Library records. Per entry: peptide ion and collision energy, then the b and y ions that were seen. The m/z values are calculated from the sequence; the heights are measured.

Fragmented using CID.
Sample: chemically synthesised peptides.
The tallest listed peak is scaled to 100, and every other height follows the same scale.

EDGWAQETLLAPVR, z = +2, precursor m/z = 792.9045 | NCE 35
- 1455.76 (3) <y13>
- 1410.69 (5) <b13>
- 1340.73 (4) <y12>
- 1214.57 (63) <b11>
- 1143.53 (57) <b10>
- 1097.63 (29) <y10>
- 1030.45 (21) <b9>
- 1026.59 (25) <y9>
- 917.36 (3) <b8>
- 898.54 (32) <y8>
- 816.32 (3) <b7>
- 769.49 (22) <y7>
- 728.38 (21) <y13++>
- 687.27 (13) <b6>
- 670.87 (9) <y12++>
- 668.45 (20) <y6>
- 642.36 (7) <y11++>
- 559.21 (11) <b5>
- 555.36 (49) <y5>
- 549.32 (4) <y10++>
- 513.80 (4) <y9++>
- 488.18 (8) <b4>
- 449.77 (3) <y8++>
- 442.28 (99) <y4>
- 385.25 (5) <y7++>
- 371.24 (100) <y3>
- 302.10 (1) <b3>

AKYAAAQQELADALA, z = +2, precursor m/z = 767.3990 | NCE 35
- 1331.66 (7) <b13>
- 1260.62 (6) <b12>
- 1145.59 (11) <b11>
- 1100.56 (2) <y11>
- 1074.56 (13) <b10>
- 1029.52 (5) <y10>
- 961.47 (10) <b9>
- 958.48 (5) <y9>
- 832.43 (9) <b8>
- 830.43 (8) <y8>
- 731.88 (21) <y14++>
- 722.88 (100) <b14++>
- 704.37 (15) <b7>
- 702.37 (9) <y7>
- 666.33 (59) <b13++>
- 630.81 (11) <b12++>
- 576.31 (12) <b6>
- 573.32 (6) <y6>
- 537.78 (3) <b10++>
- 505.28 (10) <b5>
- 460.24 (2) <y5>
- 434.24 (10) <b4>
- 416.72 (1) <b8++>
- 389.20 (2) <y4>
- 363.20 (2) <b3>
- 274.18 (2) <y3>

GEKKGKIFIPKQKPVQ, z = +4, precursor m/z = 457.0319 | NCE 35
- 1001.61 (6) <b9>
- 888.53 (1) <b8>
- 824.50 (6) <y7>
- 755.98 (2) <y13++>
- 741.96 (5) <b13++>
- 741.46 (5) <b7>
- 727.45 (4) <y6>
- 677.91 (25) <b12++>
- 628.38 (7) <b6>
- 613.88 (20) <b11++>
- 599.35 (38) <y5>
- 590.03 (2) <y15+++>
- 560.35 (100) <b15+++>
- 549.84 (25) <b10++>
- 547.02 (62) <y14+++>
- 542.83 (16) <y9++>
- 527.33 (15) <b14+++>
- 504.32 (10) <y13+++>
- 501.31 (89) <b9++>
- 500.28 (6) <b5>
- 494.98 (11) <b13+++>
- 471.29 (9) <y4>
- 469.30 (7) <y8++>
- 444.77 (34) <b8++>
- 443.26 (15) <b4>
- 412.75 (28) <y7++>
- 409.59 (14) <b11+++>
- 399.92 (4) <y10+++>
- 371.23 (11) <b7++>
- 366.89 (7) <b10+++>
- 364.23 (6) <y6++>
- 362.22 (9) <y9+++>
- 343.20 (9) <y3>
- 334.54 (3) <b9+++>
- 315.17 (15) <b3>
- 313.20 (2) <y8+++>
- 300.18 (11) <y5++>
- 296.85 (3) <b8+++>
- 246.14 (1) <y2>
- 222.13 (2) <b4++>
- 187.07 (8) <b2>
- 148.43 (1) <b4+++>
- 147.08 (14) <y1>

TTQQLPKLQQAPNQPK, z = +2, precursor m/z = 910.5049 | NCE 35
- 1576.84 (10) <b14>
- 1448.79 (2) <b13>
- 1361.79 (9) <y12>
- 1248.71 (100) <y11>
- 1237.69 (13) <b11>
- 1166.65 (4) <b10>
- 1151.65 (3) <y10>
- 1038.59 (3) <b9>
- 1023.56 (11) <y9>
- 859.98 (2) <y15++>
- 809.46 (3) <y14++>
- 788.93 (2) <b14++>
- 782.42 (6) <y7>
- 745.43 (4) <y13++>
- 681.40 (3) <y12++>
- 667.88 (2) <b12++>
- 654.36 (9) <y6>
- 624.86 (5) <y11++>
- 583.32 (18) <y5>
- 572.30 (8) <b5>
- 519.80 (3) <b9++>
- 486.27 (1) <y4>
- 459.22 (5) <b4>

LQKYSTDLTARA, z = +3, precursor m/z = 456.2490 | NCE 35
- 997.49 (2) <y9>
- 949.50 (2) <b8>
- 836.41 (10) <b7>
- 747.40 (1) <y7>
- 721.39 (4) <b6>
- 646.35 (13) <y6>
- 639.35 (1) <b11++>
- 627.33 (35) <y11++>
- 620.34 (4) <b5>
- 563.30 (71) <y10++>
- 533.31 (3) <b4>
- 531.32 (27) <y5>
- 525.78 (5) <b9++>
- 499.25 (4) <y9++>
- 475.25 (11) <b8++>
- 418.24 (100) <y4>
- 417.72 (1) <y8++>
- 374.20 (3) <y7++>
- 370.24 (2) <b3>
- 361.20 (4) <b6++>
- 323.68 (1) <y6++>
- 317.19 (27) <y3>
- 267.16 (1) <b4++>
- 266.17 (6) <y5++>
- 246.16 (2) <y2>
- 242.15 (16) <b2>
- 209.62 (2) <y4++>

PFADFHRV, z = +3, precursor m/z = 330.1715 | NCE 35
- 446.23 (23) <y7++>
- 431.19 (35) <b4>
- 411.25 (4) <y3>
- 372.69 (7) <y6++>
- 337.17 (1) <y5++>
- 316.17 (2) <b3>
- 279.66 (100) <y4++>
- 274.19 (3) <y2>
- 245.13 (4) <b2>
- 206.13 (5) <y3++>